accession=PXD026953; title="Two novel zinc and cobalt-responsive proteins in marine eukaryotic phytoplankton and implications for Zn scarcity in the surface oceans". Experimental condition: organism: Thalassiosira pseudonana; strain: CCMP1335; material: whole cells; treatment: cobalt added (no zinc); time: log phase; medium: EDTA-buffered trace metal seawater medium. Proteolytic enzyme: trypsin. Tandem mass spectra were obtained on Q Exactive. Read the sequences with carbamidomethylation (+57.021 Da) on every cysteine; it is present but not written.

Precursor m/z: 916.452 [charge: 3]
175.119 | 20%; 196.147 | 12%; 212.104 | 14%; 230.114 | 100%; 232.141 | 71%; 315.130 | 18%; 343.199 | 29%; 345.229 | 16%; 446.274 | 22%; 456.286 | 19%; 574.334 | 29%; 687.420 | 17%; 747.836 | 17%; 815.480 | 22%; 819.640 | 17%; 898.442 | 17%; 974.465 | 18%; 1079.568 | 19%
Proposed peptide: TQILSGSDGDIALGEQM[+15.9949]AEQIQTIGR
Conf.: 90%
Backbone bonds with an ion: 10 of 25
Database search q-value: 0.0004
Source protein: Uncharacterized protein (THAPSDRAFT_36107, B8C8S2)
Location: 25-50
Measured neutral mass: 2746.334 Da
Annotated peaks:
175.119 y1
212.104 b2-H2O
230.114 b2
232.141 y2
315.130 internal GEQ
343.199 b3
345.229 y3
446.274 y4
456.286 b4
574.334 y5
687.420 y6
815.480 y7